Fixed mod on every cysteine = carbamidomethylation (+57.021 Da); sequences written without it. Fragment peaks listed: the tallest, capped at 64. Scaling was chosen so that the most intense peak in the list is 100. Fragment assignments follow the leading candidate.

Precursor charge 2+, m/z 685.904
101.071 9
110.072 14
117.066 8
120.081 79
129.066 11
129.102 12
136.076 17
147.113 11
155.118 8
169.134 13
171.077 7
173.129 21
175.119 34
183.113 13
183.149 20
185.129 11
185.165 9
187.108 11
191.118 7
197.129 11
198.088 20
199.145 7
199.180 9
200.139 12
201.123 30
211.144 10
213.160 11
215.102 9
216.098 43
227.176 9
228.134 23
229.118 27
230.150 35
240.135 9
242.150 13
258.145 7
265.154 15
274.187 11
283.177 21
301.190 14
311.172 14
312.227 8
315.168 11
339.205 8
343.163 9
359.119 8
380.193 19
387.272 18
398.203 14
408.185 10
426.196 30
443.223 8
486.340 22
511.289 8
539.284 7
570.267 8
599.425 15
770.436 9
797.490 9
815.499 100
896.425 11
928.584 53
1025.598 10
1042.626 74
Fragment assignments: y1 +R 175.12, y2 +V 274.19, y3 +L 387.27, y4 +V 486.34, y5 +I 599.43, y7 +ES 815.50, y8 +L 928.58, y9 +N 1042.63, b2 +AG 129.07, b3 +S 216.10, b5 +LN 443.22, y7-H2O 797.49, y9-NH3 1025.60, b3-H2O 198.09, b4-H2O 311.17, b5-NH3 426.20, b6-NH3 539.28, a2 101.07, SL-CO internal 173.13, SL-H2O internal 183.11, IV-CO internal 185.17, LN-CO internal 200.14, SL internal 201.12, IV internal 213.16, LN internal 228.13, GSL-H2O internal 240.14, GSL internal 258.15, VLV internal 312.23, SLN internal 315.17
Possible identities:
* AGSLNLESIVLVR | almost certain, 99%
Modified residues: none; Formula: C60H107N17O19; Protein match: Aspartate--tRNA ligase, cytoplasmic (DPS1, P04802); Taxon: Saccharomyces cerevisiae; Neutral mass: 1369.793 Da; Peptide ends: one end was not made by the enzyme; Residues whose order the peaks leave open: A1-G2, E7-S8

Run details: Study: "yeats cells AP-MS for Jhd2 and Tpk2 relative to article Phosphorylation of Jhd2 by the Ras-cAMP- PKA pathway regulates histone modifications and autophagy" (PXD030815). The biological material was derived from Saccharomyces cerevisiae. Recorded for this sample: material: affinity-purified protein complexes from cell lysate; medium: YPD rich medium; time: grown to OD600 1.0; extract: anti-FLAG or IgG bead affinity purification, on-bead trypsin digest. enzyme=trypsin. Run on Q Exactive HF, fragmented with HCD.